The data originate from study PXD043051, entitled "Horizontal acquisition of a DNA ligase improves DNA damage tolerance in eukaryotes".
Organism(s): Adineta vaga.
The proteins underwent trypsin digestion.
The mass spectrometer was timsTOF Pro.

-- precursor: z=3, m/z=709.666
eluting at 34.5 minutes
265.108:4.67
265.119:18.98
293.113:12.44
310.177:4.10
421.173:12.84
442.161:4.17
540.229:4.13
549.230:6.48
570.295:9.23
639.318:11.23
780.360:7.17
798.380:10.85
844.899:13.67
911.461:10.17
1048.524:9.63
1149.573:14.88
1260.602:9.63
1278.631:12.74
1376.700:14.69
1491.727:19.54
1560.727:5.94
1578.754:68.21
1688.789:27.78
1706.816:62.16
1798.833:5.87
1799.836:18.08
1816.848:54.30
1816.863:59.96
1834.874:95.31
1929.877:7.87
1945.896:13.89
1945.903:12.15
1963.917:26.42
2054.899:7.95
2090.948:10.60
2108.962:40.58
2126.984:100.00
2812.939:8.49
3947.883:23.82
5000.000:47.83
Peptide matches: {"YEQQSDVQTHINNPYYK": 0.99}
Bonds covered: 13 of 16; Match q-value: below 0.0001; Measured neutral mass: 2125.976 Da
Matched peaks: 265.119 [a2], 293.113 [b2], 310.177 [y2], 421.173 [b3], 549.230 [b4], 570.295 [y4], 639.318 [y10(2+)], 798.380 [y6], 844.899 [y14-H2O(2+)], 911.461 [y7], 1048.524 [y8], 1149.573 [y9], 1260.602 [y10-NH3], 1376.700 [y11], 1491.727 [y12], 1578.754 [y13], 1706.816 [y14], 1816.863 [y15-H2O], 1834.874 [y15], 1945.903 [y16-H2O], 1963.917 [y16], 2126.984 [precursor]